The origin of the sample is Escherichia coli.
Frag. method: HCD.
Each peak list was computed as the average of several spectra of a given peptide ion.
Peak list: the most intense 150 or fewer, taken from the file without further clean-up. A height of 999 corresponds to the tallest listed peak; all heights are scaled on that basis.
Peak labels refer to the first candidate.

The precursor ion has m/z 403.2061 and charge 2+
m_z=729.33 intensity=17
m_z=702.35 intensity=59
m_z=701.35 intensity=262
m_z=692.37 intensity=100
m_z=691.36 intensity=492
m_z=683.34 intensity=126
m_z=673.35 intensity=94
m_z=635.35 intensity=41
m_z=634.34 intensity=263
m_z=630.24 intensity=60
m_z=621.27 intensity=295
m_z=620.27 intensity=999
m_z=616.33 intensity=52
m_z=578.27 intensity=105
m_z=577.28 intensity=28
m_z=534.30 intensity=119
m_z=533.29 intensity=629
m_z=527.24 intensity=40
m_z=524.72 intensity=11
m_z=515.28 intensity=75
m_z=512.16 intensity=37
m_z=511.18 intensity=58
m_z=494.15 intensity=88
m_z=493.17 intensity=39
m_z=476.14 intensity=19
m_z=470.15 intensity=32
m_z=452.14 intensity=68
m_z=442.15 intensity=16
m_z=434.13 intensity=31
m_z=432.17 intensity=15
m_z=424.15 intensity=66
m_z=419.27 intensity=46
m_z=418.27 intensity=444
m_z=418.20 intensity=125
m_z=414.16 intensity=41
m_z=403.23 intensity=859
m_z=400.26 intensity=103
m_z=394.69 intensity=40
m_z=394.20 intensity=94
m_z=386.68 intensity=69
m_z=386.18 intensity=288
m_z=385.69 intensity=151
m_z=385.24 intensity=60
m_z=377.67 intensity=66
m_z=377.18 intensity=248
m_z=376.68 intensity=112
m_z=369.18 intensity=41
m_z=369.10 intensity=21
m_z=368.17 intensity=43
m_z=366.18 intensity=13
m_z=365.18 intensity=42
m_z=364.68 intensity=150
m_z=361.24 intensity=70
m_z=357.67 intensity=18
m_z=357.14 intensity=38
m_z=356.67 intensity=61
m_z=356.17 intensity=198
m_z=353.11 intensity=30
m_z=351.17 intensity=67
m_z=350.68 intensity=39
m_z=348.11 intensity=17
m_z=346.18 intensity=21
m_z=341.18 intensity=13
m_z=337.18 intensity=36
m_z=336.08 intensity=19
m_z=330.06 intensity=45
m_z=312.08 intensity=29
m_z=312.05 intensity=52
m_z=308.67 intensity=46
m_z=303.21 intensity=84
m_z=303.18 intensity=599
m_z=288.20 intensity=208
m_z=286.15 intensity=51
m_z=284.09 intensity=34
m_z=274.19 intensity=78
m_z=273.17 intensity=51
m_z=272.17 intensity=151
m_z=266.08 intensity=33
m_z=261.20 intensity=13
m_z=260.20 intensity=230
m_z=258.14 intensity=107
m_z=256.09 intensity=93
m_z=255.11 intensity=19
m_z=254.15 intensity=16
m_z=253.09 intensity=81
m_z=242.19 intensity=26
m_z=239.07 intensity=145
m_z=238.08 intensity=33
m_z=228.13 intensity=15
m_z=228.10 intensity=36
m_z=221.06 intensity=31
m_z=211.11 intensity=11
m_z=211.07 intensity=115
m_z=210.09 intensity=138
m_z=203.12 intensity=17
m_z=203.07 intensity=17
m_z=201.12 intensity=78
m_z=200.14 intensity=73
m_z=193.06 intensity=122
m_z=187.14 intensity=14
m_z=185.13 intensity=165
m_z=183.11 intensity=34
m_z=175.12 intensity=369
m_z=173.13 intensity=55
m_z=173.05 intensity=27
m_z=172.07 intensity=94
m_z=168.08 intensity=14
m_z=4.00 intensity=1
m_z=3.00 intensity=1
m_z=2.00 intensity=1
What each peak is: 172.07 b(2) | 201.12 y(4)-17^2 | 242.19 y(2)-18 | 255.11 b(3)-18 | 256.09 b(3)-17 | 258.14 y(5)-18^2 | 260.20 y(2) | 261.20 y(2) 13C | 308.67 y(6)-18^2 | 337.18 y(7)-18^2 | 346.18 y(7)^2 | 361.24 y(3) | 394.20 precursor-18^2 | 394.69 precursor-17^2 | 400.26 y(4)-18 | 418.27 y(4) | 419.27 y(4) 13C | 515.28 y(5)-18 | 533.29 y(5) | 534.30 y(5) 13C | 616.33 y(6)-18 | 634.34 y(6) | 635.35 y(6) 13C | 673.35 y(7)-18 | 691.36 y(7) | 692.37 y(7) 13C
Top hit: NGTDGTIK - 0.99
Modifications: none
Share of listed intensity explained: 29%
Bond coverage: 6 of 7
Source protein: Phospho-2-dehydro-3-deoxyheptonate aldolase, Phe-sensitive (aroG, P0AB91)
Taxon: Escherichia coli
Residues the ladder does not order: I7-K8